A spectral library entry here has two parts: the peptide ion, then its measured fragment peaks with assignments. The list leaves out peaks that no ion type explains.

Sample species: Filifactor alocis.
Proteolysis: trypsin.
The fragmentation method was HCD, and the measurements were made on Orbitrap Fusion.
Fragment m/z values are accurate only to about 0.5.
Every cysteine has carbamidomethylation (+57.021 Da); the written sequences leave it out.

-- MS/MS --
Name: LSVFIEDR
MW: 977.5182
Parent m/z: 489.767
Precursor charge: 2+
"MZ","intensity","annotation"
"157.1","678","y1-H2O"
"173.1","312","a2"
"175.1","344","y1"
"183.1","81","b2-H2O"
"201.0","302","b2"
"282.1","220","b3-H2O"
"290.1","203","y2"
"300.2","173","b3"
"340.2","78","y5^2"
"419.1","361","y3"
"515.3","63","y4-NH3"
"532.3","450","y4"
"533.3","93","y4 isotope"
"560.3","66","b5"
"679.3","1000","y5"
"680.2","293","y5 isotope"
"778.3","518","y6"
"779.3","164","y6 isotope"
"865.3","690","y7"
"866.3","263","y7 isotope"
Confidence in the match: 99%

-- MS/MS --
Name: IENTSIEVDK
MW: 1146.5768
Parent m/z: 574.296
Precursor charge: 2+
"MZ","intensity","annotation"
"147.0","214","y1"
"215.1","802","a2"
"225.1","128","b2-H2O"
"243.1","500","b2"
"262.1","111","y2"
"361.3","106","y3"
"453.2","750","y8^2"
"490.2","168","y4"
"527.2","87","b5-H2O"
"565.7","330","precursor-H2O^2"
"603.3","79","y5"
"690.4","240","y6"
"791.3","209","y7"
"792.4","67","y7 isotope"
"888.4","284","y8-NH3"
"889.3","77","y8-NH3 isotope"
"905.4","1000","y8"
"906.4","734","y8 isotope"
"1001.4","66","b9"
"1034.4","521","y9"
"1035.4","162","y9 isotope"
Confidence in the match: 99%

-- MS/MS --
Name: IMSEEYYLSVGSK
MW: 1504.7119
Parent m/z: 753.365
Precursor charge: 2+
"MZ","intensity","annotation"
"147.1","300","y1"
"217.1","1000","a2"
"245.1","215","b2"
"291.2","163","y3"
"314.0","46","b3-H2O"
"332.2","84","b3"
"390.1","133","y4"
"477.2","445","y5"
"478.1","63","y5 isotope"
"572.1","64","b5-H2O"
"590.3","278","y6 or b5"
"899.4","59","y8-NH3"
"916.4","371","y8 or b7"
"1045.5","249","y9"
"1046.4","181","y9 isotope"
"1157.5","44","y10-NH3"
"1174.4","179","y10"
"1175.4","91","y10 isotope"
"1243.5","91","y11-H2O"
"1261.5","893","y11"
"1262.4","574","y11 isotope"
"1392.7","115","y12"
"1393.6","53","y12 isotope"
Confidence in the match: 99%

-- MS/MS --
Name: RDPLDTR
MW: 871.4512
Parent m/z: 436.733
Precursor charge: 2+
"MZ","intensity","annotation"
"175.2","94","y1"
"255.0","64","b2-NH3"
"272.1","296","b2"
"276.0","1000","y2"
"482.2","82","b4"
"580.1","98","b5-NH3"
"597.2","756","b5"
"598.2","223","b5 isotope"
"601.3","238","y5"
"602.3","58","y5 isotope"
Confidence in the match: 98%